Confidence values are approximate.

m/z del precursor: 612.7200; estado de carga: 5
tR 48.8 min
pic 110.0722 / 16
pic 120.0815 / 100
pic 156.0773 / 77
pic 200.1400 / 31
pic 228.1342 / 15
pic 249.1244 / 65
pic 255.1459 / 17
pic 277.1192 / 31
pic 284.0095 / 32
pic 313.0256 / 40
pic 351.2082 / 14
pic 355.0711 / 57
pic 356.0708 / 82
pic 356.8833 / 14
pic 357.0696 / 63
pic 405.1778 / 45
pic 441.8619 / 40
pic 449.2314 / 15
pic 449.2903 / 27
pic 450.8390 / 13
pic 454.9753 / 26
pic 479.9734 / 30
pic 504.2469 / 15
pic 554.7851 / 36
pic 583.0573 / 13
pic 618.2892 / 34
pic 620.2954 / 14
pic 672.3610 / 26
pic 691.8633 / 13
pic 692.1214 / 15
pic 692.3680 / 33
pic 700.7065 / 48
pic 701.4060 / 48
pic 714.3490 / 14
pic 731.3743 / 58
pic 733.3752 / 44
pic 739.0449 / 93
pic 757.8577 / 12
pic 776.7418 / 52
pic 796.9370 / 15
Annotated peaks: [(156.0773, "y1 +H"), (255.1459, "y2 +V"), (701.4060, "y6"), (351.2082, "y6(2+)"), (700.7065, "y18(3+)"), (739.0449, "y19(3+) +D"), (776.7418, "y20(3+) +L"), (277.1192, "b2 +FE"), (405.1778, "b3 +Q"), (504.2469, "b4 +V"), (618.2892, "b5 +N"), (731.3743, "b6 +L"), (449.2903, "y4-H2O"), (714.3490, "b6-NH3"), (249.1244, "a2"), (200.1400, "internal QV-CO"), (228.1342, "internal QV"), (110.0722, "immonium H"), (120.0815, "immonium F")]
Ranked matches:
1. FEQVNLLDSNAVHHIIHDFQPHVIVH via the M+1 peak, probability 85%
Mods: none
Chemical formula: C140H208N40O38
Intensity explained: 56%
Backbone bonds with an ion: 10 of 25
Protein match: Methionine adenosyltransferase 2 subunit beta (MAT2B, Q9NZL9)
Species: Homo sapiens
Order taken from the database: F1-E2, S9-Q20, P21-I24

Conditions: The sample material stems from Homo sapiens. Fragmented by HCD.